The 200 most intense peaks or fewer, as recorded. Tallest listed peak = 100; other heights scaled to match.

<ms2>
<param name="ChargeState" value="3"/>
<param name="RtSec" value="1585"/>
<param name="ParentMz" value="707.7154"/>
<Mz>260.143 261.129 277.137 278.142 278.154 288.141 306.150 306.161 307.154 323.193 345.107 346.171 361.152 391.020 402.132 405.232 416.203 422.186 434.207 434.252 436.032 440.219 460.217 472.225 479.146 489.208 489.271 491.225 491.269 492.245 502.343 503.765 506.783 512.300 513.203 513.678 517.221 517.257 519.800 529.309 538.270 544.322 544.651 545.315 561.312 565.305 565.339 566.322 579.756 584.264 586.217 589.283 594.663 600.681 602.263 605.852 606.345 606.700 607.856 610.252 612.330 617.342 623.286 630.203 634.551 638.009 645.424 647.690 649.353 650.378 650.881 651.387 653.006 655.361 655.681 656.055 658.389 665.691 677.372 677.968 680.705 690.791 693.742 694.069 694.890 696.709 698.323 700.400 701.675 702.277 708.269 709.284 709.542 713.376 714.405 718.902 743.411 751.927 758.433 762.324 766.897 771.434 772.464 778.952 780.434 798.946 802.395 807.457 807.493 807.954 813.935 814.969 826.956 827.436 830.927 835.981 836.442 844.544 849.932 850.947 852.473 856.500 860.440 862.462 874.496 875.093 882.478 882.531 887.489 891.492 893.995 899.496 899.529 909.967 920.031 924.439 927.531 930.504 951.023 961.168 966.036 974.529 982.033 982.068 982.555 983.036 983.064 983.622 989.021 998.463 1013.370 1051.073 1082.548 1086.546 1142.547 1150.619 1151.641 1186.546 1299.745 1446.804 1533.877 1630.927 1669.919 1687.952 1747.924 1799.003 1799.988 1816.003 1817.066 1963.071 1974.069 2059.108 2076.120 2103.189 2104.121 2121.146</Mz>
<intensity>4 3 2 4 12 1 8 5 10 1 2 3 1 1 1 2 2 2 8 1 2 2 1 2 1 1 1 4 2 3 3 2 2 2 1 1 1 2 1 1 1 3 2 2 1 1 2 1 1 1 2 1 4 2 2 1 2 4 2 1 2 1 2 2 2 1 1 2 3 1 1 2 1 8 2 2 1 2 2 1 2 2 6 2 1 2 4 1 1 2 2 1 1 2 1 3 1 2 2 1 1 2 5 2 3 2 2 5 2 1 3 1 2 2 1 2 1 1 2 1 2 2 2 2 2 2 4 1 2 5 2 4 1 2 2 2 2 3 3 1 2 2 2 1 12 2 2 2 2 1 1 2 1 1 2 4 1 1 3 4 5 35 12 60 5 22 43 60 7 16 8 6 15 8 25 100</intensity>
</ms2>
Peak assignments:
ion	m/z
prec	2121.146
y16	1816.003
y15	1687.952
y14	1630.927
y16-NH3	1799.003
y17	1963.071
y15-H2O	1669.919
a2	278.154
b3	434.207
b2	306.150
b15	1747.924
y13	1533.877
y14-NH3^2+	807.457
y16-H2O^2+	899.496
b4	491.225
y11	1299.745
y4	502.343
y12^2+	718.902
y17^2+	982.033
b3-H2O	416.203
y13-H2O^2+	758.433
b8^2+	440.219
y11^2+ 13C2	651.387
y11^2+	650.378
b2-H2O	288.141
y11^2+ 13C	650.881
y14-NH3^2+ 13C	807.954
First choice: (cam)-TFQGPPHGIQVERDKLNK - weak
Measured neutral mass: 2120.124 Da

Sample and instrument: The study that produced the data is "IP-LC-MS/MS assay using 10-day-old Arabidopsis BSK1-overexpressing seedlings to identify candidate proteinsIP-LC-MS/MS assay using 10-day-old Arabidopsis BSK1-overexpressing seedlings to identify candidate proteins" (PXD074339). Taxonomy: Arabidopsis thaliana. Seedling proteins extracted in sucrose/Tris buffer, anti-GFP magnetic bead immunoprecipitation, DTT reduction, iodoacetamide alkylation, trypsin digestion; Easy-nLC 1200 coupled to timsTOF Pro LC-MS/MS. Enzyme used for proteolysis: trypsin. Acquisition: CID on timsTOF Pro.